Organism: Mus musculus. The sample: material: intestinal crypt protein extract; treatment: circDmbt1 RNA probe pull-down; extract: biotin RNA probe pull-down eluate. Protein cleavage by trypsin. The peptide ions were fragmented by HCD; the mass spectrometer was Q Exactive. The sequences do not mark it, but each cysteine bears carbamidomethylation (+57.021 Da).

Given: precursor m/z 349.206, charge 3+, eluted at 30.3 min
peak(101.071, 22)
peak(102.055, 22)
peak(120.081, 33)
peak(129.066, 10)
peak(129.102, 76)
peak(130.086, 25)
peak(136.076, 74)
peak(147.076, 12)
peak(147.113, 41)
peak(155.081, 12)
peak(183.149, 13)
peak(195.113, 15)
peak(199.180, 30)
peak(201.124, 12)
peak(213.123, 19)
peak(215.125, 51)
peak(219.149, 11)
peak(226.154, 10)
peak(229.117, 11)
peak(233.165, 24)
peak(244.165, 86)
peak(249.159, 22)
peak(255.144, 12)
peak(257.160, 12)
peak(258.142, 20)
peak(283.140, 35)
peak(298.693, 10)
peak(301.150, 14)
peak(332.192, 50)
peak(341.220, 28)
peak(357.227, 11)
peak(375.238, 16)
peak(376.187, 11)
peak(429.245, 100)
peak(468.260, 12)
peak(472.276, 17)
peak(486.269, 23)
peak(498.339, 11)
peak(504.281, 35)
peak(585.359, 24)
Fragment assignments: y1 +K (147.113); y3 +GQ (332.192); y4 +P (429.245); y4^2 (215.125); b3 +KFV (375.238); b4 +E (504.281); y1-18 (129.102); y1-17 (130.086); y2-18 (257.160); y2-17 (258.142); b3-18 (357.227); b4-18 (486.269); int PGQ (283.140); int FVE (376.187); imm Q (101.071); imm E (102.055); imm F (120.081)
First choice: KFVEIPGQK, secure
Modifications: none; Molecular formula: C49H80N12O13; Calculated monoisotopic mass: 1044.5968 Da; Explained intensity: 54%; Bond coverage: 5 of 8; Protein's organism: Mus musculus